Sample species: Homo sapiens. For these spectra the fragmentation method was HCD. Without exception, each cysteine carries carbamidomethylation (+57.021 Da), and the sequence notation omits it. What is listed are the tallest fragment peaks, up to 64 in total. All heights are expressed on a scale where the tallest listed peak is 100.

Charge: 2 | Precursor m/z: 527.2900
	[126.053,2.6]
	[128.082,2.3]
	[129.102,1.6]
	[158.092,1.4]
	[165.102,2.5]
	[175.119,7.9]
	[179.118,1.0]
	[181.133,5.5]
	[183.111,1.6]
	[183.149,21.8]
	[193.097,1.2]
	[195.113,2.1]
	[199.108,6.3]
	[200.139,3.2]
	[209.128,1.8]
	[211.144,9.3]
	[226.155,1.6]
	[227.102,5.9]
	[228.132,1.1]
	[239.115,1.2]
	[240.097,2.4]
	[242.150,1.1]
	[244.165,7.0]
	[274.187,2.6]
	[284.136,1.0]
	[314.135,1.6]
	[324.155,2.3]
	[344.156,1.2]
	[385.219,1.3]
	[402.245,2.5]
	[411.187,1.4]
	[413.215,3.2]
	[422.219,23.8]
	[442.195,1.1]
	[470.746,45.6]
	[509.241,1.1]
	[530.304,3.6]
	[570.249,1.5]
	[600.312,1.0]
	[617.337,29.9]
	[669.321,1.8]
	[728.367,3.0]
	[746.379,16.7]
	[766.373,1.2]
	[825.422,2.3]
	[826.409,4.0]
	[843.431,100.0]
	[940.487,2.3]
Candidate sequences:
1. LPPESQQVR - 99%
Modified residues: none
Elemental formula: C45H76N14O15
Monoisotopic mass: 1052.5615 Da
Precursor error: +3.8 ppm
Bonds covered: 8 of 8
From protein: ADP-ribosylation factor-binding protein GGA1 (GGA1, Q9UJY5)
Organism: Homo sapiens
Neutral mass: 1052.565 Da
Stretches of unproven order: none
Peak identities:
y(7)	843.43
y(8) 2+	470.75
y(5)	617.34
y(7) 2+	422.22
a(2)	183.15
y(6)	746.38
b(2)	211.14
y(1)	175.12
int. PE-CO	199.11
int. PE	227.10
y(7)-NH3	826.41
y(4)	530.30
int. QV-CO	200.14
y(7)-H2O 2+	413.22
y(6)-H2O	728.37
y(2)	274.19
y(3)	402.25
y(8)	940.49
int. PPE	324.16
y(7)-H2O	825.42
int. PP	195.11
int. PESQQV	669.32
int. PES	314.14
int. PESQQ	570.25
y(1)-NH3	158.09
int. PPES	411.19
y(3)-NH3	385.22
int. SQQ	344.16
int. QV	228.13
int. PESQ	442.20
y(5)-NH3	600.31